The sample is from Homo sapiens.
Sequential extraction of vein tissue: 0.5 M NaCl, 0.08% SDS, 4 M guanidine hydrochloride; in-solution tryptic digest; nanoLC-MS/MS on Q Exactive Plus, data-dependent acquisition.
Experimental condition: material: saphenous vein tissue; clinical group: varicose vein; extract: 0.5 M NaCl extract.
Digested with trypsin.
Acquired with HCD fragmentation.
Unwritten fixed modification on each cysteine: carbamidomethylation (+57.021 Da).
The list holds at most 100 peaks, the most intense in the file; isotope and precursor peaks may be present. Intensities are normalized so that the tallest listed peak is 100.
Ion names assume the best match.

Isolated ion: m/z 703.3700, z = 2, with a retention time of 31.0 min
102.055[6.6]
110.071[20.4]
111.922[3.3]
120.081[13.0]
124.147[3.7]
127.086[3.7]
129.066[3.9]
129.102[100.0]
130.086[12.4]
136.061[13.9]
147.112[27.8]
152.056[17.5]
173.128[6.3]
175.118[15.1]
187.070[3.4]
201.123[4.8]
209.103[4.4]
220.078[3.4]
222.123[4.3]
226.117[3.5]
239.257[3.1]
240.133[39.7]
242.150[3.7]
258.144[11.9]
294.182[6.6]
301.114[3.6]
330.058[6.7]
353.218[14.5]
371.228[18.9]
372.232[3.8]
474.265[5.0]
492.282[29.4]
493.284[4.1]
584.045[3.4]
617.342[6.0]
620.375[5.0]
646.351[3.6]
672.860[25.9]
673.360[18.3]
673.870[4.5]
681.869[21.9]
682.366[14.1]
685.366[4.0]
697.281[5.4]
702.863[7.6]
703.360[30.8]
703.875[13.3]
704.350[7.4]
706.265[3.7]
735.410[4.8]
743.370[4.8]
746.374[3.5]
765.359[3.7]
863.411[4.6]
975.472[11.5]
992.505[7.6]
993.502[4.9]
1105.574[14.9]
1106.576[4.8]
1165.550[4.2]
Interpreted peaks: 147.112 [y1]; 294.182 [y2]; 492.282 [y4]; 620.375 [y5]; 735.410 [y6]; 992.505 [y8]; 1105.574 [y9]; 617.342 [y10^2+]; 129.102 [y1-H2O]; 130.086 [y1-NH3]; 474.265 [y4-H2O]; 975.472 [y8-NH3]; 102.055 [imm(E)]; 120.081 [imm(F)]; 493.284 [y4 M+1]; 993.502 [y8 M+1]; 1106.576 [y9 M+1]
Rank 1: (carb)-EKLQEDKPTFK (high)
Calculated monoisotopic mass: 1404.7249 Da | Bond coverage: 8 of 10 | Source protein: Caldesmon (CALD1, Q05682) | Location: 449-459 | Species: Homo sapiens | Measured neutral mass: 1404.725 Da | Order taken from the database: Q4-E5, P8-T9